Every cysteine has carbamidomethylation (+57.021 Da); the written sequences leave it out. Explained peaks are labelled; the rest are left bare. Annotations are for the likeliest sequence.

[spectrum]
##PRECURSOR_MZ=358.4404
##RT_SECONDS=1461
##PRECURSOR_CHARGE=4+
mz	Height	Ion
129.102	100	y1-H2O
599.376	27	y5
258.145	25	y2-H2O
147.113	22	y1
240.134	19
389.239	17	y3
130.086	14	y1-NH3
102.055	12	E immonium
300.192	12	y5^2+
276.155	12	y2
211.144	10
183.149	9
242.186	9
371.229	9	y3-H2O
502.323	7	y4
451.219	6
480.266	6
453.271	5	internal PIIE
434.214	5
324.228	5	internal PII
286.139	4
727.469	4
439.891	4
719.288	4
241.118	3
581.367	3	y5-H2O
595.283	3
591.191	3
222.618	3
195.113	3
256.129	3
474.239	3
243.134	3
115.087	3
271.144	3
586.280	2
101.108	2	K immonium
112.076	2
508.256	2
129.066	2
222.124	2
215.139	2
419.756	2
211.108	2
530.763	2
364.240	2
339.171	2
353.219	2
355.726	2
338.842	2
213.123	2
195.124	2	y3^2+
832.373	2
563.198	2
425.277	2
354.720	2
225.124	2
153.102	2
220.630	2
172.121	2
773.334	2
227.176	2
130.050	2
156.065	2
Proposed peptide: YYDFKNPIIEK via the M+1 peak (good)
Formula: C69H100N14O19

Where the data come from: The sample was digested using trypsin. Spectra were acquired on Q Exactive HF-X.